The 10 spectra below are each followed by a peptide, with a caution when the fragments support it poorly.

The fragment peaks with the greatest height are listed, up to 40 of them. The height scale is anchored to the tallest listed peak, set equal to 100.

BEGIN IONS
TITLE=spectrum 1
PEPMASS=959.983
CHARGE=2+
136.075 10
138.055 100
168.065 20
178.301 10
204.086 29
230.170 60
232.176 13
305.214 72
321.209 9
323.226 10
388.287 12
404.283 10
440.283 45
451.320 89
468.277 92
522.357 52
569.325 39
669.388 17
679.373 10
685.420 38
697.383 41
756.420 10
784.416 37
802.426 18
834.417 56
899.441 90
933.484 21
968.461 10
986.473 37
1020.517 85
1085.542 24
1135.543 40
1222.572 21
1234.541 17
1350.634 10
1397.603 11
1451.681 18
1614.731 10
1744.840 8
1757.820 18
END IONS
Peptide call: [+304.2071]-YTQSN[+0.9840]SVC[+45.9877]YAK[+304.2071] (0.90)
What each peak is: 468.28 is b1, 899.44 is b5, 451.32 is y1, 1020.52 is y6, 305.21 is tag ion, 834.42 is y4, 522.36 is y2, 440.28 is a1, 697.38 is b3, 1135.54 is y7, 569.33 is b2, 685.42 is y3, 986.47 is b6, 784.42 is b4, 1085.54 is b7, 1222.57 is y8, 933.48 is y5, 1451.68 is y10, 1234.54 is b8, 669.39 is a3, 1397.60 is b9, 136.08 is immonium Y, 1350.63 is y9, 679.37 is b3-H2O, 968.46 is b6-H2O, 756.42 is a4

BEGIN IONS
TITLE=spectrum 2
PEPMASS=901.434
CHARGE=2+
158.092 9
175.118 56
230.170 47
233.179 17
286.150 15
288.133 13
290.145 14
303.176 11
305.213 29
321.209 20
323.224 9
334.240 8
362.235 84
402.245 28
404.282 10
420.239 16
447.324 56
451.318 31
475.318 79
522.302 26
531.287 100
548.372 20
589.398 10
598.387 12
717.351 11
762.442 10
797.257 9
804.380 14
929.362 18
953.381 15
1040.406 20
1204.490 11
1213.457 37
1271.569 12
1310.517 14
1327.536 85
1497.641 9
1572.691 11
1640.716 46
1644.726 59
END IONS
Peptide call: [+304.2071]-GLPW[+3.9949]SC[+45.9877]SADEVQR (0.40)
What each peak is: 531.29 is y4, 1327.54 is y11, 362.24 is b1, 475.32 is b2, 447.32 is a2, 175.12 is y1, 1213.46 is y10-NH3, 305.21 is tag ion, 402.25 is y3, 1040.41 is y9, 286.15 is y2-NH3, 953.38 is y8, 1310.52 is y11-NH3, 804.38 is y7, 288.13 is int. PW[+3.9949], 1271.57 is b9, 303.18 is y2, 717.35 is y6, 762.44 is b4, 158.09 is y1-NH3, 334.24 is a1

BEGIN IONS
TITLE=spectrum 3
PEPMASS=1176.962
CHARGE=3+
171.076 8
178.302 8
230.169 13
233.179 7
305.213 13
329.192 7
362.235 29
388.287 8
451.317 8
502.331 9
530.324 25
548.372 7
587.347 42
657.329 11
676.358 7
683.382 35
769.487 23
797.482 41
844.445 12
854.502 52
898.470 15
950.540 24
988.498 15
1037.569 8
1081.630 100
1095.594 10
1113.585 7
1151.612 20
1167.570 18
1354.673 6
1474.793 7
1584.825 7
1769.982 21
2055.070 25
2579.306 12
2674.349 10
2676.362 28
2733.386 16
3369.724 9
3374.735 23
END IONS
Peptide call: [TMTpro]-GPAGPIGPP[Oxidation]GPAGQP[Oxidation]GDK[TMTpro]GEGGSPGLP[Oxidation]GIAGPR (0.35)
What each peak is: 854.50 is b7, 587.35 is b4, 797.48 is b6, 683.38 is y7, 362.24 is b1, 2676.36 is b24, 530.32 is b3, 2055.07 is y19, 950.54 is y10, 769.49 is a6, 1769.98 is y16, 1151.61 is y13, 2733.39 is b25, 305.21 is tag ion, 2579.31 is b23, 502.33 is a3, 1037.57 is y11, 171.08 is int. P[Oxidation]G, 1474.79 is b14, 329.19 is y3

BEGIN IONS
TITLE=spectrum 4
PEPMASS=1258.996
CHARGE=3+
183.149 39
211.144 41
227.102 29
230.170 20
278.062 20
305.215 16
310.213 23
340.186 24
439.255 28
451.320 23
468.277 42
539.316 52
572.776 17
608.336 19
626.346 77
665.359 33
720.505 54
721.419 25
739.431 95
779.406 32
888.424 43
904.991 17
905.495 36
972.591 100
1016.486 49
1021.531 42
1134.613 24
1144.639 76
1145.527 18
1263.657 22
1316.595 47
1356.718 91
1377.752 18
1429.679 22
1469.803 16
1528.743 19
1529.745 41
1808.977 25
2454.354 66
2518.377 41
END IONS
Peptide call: [+304.2071]-YASIC[+45.9877]QQN[+0.9840]GIVPIVEPEILPDGDHDLK[+304.2071]R (0.75); alternatively [+304.2071]-YASIC[+45.9877]QQ[+0.9840]NGIVPIVEPEILPDGDHDLK[+304.2071]R (0.15)
The doubt is over which residue is modified.
What each peak is for the leading candidate: 972.59 is y5, 739.43 is b4, 1356.72 is y9, 626.35 is b3, 1144.64 is y7, 720.51 is y3, 539.32 is b2, 1016.49 is b6, 1316.60 is b9, 888.42 is b5, 468.28 is b1, 211.14 is int. PI, 183.15 is int. PI-CO, 905.50 is y13²⁺ M+1, 227.10 is int. EP, 439.26 is int. PIVE, 721.42 is b4-H2O, 1808.98 is y13, 340.19 is int. PEI, 310.21 is int. IVP, 1429.68 is b10, 278.06 is int. C[+45.9877]Q, 1528.74 is b11, 608.34 is b3-H2O, 904.99 is y13²⁺, 1469.80 is y10, 305.22 is tag ion

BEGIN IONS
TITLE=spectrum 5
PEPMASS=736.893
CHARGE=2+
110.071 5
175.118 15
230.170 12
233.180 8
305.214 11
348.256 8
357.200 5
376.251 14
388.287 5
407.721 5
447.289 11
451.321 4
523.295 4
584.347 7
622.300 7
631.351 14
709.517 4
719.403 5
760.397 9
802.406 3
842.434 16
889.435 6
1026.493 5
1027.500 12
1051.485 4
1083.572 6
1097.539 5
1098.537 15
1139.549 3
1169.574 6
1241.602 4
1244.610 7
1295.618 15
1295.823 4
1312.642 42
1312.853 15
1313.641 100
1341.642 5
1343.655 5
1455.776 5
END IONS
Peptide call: [TMTpro]-AAHEELQQSR (0.99)
Elemental formula: C55[13C]7H102N18[15N]2O21; Theoretical neutral mass: 1471.7704 Da; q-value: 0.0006
What each peak is: 842.43 is b5, 175.12 is y1, 376.25 is b1, 631.35 is y5, 447.29 is b2, 305.21 is tag ion, 760.40 is y6, 348.26 is a1, 584.35 is b3, 1083.57 is b7, 889.44 is y7, 110.07 is immonium H, 1026.49 is y8, 1097.54 is y9

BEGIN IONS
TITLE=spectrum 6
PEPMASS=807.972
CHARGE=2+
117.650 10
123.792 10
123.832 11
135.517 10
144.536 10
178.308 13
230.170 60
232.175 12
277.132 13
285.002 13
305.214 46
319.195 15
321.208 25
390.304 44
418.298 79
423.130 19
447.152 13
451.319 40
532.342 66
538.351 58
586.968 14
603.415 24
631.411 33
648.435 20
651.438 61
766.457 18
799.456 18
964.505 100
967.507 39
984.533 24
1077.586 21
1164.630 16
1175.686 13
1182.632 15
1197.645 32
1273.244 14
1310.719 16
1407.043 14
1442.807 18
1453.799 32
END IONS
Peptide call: [TMTpro]-LNVW[Dioxidation]DLSK[TMTpro] (0.90)
Elemental formula: C61[13C]14H121N13[15N]4O21; Theoretical neutral mass: 1613.9274 Da; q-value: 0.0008
What each peak is: 964.51 is b5, 418.30 is b1, 532.34 is b2, 651.44 is y3, 538.35 is y2, 305.21 is tag ion, 390.30 is a1, 451.32 is y1, 967.51 is y5-NH3, 631.41 is b3, 1197.65 is y7, 603.42 is a3, 984.53 is y5, 1077.59 is b6, 766.46 is y4, 799.46 is precursor-NH3²⁺, 1164.63 is b7

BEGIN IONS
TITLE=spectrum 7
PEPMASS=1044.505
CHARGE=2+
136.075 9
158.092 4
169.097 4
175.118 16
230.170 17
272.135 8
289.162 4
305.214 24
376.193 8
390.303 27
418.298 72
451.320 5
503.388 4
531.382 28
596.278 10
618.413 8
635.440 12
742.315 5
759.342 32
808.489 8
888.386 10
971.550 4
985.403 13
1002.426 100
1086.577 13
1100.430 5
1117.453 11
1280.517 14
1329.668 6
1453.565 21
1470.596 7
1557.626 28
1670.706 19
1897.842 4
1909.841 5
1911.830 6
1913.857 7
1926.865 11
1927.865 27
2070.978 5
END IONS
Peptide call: [TMTpro]-LISW[Trp->Kynurenin]YDNEYGYSNR (0.90)
Elemental formula: C88[13C]7H135N21[15N]2O30; Theoretical neutral mass: 2086.9921 Da; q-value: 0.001
What each peak is: 1002.43 is y8, 418.30 is b1, 759.34 is y6, 531.38 is b2, 1557.63 is y12, 390.30 is a1, 305.21 is tag ion, 1453.57 is y11-NH3, 1670.71 is y13, 175.12 is y1, 1280.52 is y10, 985.40 is y8-NH3, 1086.58 is b6, 1117.45 is y9, 888.39 is y7, 596.28 is y5, 136.08 is immonium Y, 618.41 is b3, 272.14 is y2-NH3, 376.19 is y3, 808.49 is b4, 1470.60 is y11, 1329.67 is b8, 742.32 is y6-NH3, 1100.43 is y9-NH3, 289.16 is y2, 158.09 is y1-NH3, 971.55 is b5, 503.39 is a2

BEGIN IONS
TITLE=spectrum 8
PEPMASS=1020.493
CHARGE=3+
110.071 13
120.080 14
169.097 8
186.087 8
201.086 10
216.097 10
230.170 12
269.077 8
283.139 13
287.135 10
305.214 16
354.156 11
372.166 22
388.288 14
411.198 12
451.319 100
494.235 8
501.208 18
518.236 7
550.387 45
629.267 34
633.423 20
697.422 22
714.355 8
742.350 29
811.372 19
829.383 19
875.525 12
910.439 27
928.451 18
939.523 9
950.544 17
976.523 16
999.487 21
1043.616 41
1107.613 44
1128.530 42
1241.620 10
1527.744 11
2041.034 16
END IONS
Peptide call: AYHEQLSVAEITNAC[+45.9877]FEPANQM[+15.9949]VK[+304.2071] (0.90)
What each peak is: 451.32 is y1, 550.39 is y2, 1107.61 is y7, 1128.53 is b10, 1043.62 is y7-CH4SO, 629.27 is b5, 742.35 is b6, 910.44 is b8-H2O, 372.17 is b3, 697.42 is y3, 999.49 is b9, 633.42 is y3-CH4SO, 829.38 is b7, 811.37 is b7-H2O, 501.21 is b4, 928.45 is b8, 305.21 is tag ion, 120.08 is immonium F, 283.14 is int. PAN, 110.07 is immonium H, 411.20 is int. PANQ, 875.53 is y5-CH4SO, 354.16 is b3-H2O, 1527.74 is b14, 201.09 is int. AE, 287.14 is int. TNA, 216.10 is int. TN, 1241.62 is b11, 939.52 is y5, 714.36 is a6, 169.10 is int. PA, 186.09 is int. NA

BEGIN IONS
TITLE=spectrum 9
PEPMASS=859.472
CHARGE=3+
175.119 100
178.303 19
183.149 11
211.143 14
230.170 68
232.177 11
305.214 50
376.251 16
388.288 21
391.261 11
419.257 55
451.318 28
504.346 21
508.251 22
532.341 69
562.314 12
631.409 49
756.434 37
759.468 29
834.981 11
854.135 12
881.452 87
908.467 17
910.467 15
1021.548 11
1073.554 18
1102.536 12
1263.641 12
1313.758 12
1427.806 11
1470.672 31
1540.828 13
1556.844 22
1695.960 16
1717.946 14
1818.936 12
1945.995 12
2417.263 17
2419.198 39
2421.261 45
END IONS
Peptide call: [+304.2071]-NLVQC[+45.9877]IQNK[+304.2071]PLYFADR (0.90)
What each peak is: 175.12 is y1, 881.45 is y7, 532.34 is b2, 419.26 is b1, 305.21 is tag ion, 631.41 is b3, 759.47 is b4, 508.25 is y4, 504.35 is a2, 908.47 is b5, 1695.96 is b9, 211.14 is int. PL, 1313.76 is y8, 1263.64 is b8, 1946.00 is y13, 391.26 is a1, 1427.81 is y9, 834.98 is y11²⁺, 1021.55 is b6, 183.15 is int. PL-CO

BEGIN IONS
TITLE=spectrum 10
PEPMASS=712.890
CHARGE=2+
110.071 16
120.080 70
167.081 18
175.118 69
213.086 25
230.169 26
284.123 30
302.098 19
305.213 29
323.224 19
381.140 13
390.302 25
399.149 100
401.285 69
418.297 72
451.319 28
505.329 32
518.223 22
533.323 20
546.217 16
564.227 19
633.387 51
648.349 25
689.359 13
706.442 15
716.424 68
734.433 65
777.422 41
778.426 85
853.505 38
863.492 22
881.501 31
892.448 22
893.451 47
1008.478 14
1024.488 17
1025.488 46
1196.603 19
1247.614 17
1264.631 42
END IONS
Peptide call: [TMTpro]-LDDAW[Trp->Kynurenin]DLLR (0.85)
Elemental formula: C57[13C]7H102N14[15N]2O20; Theoretical neutral mass: 1423.7632 Da; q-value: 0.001
What each peak is: 418.30 is b1, 401.29 is y3, 175.12 is y1, 777.42 is y6, 505.33 is a2, 305.21 is tag ion, 390.30 is a1, 648.35 is b3, 892.45 is y7, 533.32 is b2, 302.10 is int. DDA, 1024.49 is b6, 689.36 is y5-NH3

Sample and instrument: The material is from Mus musculus. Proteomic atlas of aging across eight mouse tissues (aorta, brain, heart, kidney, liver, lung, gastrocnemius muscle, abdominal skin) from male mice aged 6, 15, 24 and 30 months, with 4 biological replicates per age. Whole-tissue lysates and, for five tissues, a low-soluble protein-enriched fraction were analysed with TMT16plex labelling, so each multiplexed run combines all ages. Protein cleavage by trypsin. Instrument | Orbitrap Fusion Lumos.